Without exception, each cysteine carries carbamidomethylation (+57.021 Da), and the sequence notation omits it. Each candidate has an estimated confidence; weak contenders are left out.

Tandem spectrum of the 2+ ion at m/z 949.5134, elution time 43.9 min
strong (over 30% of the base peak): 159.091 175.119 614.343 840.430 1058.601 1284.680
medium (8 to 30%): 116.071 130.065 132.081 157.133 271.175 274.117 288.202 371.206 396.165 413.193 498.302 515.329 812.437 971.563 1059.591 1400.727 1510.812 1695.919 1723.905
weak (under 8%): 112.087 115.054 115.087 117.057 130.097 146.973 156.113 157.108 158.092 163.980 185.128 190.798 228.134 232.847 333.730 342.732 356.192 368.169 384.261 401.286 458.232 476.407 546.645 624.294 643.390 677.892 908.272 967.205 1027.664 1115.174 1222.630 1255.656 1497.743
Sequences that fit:
1. AIWSRPESTQVQNILR (0.99)
Modifications: none
Monoisotopic mass: 1897.0170 Da
Error: -2.5 ppm
Backbone bonds with an ion: 11 of 15
Protein: Geranylgeranyl pyrophosphate synthase (GGPS1, O95749)
Residues: 220-235
Protein's organism: Homo sapiens
Measured neutral mass: 1897.012 Da
Stretches of unproven order: A1-I2, P6-E7, T9-V11
Ions assigned: 112.087 immonium R-NH3, 157.108 y1-H2O, 157.133 a2, 158.092 y1-NH3, 159.091 immonium W, 175.119 y1, 185.128 b2, 228.134 internal QV, 271.175 y2-NH3, 274.117 internal WS, 288.202 y2, 356.192 internal QVQ, 371.206 b3, 384.261 y3-NH3, 401.286 y3, 458.232 b4, 498.302 y4-NH3, 515.329 y4, 614.343 b5, 643.390 y5, 812.437 a7, 840.430 b7, 971.563 y8, 1058.601 y9, 1255.656 b11, 1284.680 y11, 1497.743 b13, 1510.812 y13-NH3, 1695.919 a15, 1723.905 b15

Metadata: The specimen is from Homo sapiens. Ions fragmented via HCD.